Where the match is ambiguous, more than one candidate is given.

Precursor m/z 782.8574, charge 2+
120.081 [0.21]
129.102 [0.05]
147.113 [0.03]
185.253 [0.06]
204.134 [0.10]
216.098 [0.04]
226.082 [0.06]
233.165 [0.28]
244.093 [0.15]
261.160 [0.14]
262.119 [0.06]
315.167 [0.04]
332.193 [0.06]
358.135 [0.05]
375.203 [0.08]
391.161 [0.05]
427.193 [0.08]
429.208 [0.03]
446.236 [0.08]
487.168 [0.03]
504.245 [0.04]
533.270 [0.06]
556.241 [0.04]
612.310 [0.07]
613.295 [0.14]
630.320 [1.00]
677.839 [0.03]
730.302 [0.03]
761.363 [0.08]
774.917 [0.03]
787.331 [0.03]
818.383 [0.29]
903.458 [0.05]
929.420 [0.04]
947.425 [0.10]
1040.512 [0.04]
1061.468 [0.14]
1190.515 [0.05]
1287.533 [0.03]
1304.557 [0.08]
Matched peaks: 120.08 (immonium F), 129.10 (y1-H2O+), 147.11 (y1+), 204.13 (y2+), 216.10 (internal NE-CO), 226.08 (internal NE-H2O), 233.17 (a2+), 244.09 (internal NE), 261.16 (b2+), 262.12 (internal FN), 315.17 (y3-NH3+), 332.19 (y3+), 358.14 (internal NEN), 375.20 (b3+), 391.16 (internal FNE), 427.19 (internal PSNQ), 429.21 (y4-NH3+), 446.24 (y4+), 504.25 (b4+), 533.27 (y5+), 612.31 (y6-H2O+), 613.30 (y6-NH3+), 630.32 (y6+), 730.30 (b6-NH3+), 761.36 (y7+), 787.33 (b7-NH3+), 818.38 (y8+), 929.42 (y9-H2O+), 947.43 (y9+), 1061.47 (y10+), 1190.52 (y11+), 1287.53 (y12-NH3+), 1304.56 (y12+)
Candidate: LFNENEGMPSNQGK 99%
Modified residues: none
Calculated monoisotopic mass: 1563.6988 Da
Precursor mass error: +1.0 ppm
Explained intensity: 93%
From protein: Transcription elongation factor A protein-like 2 (TCEAL2, Q9H3H9)
Protein positions: 4-17
Precursor neutral mass: 1563.700 Da
Residues the ladder does not order: L1-F2

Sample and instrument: Source species: Homo sapiens. The sample: material: high-grade serous ovarian tumour tissue; clinical group: high-grade serous ovarian cancer. For digestion, trypsin was used. Fragment ions were generated by HCD.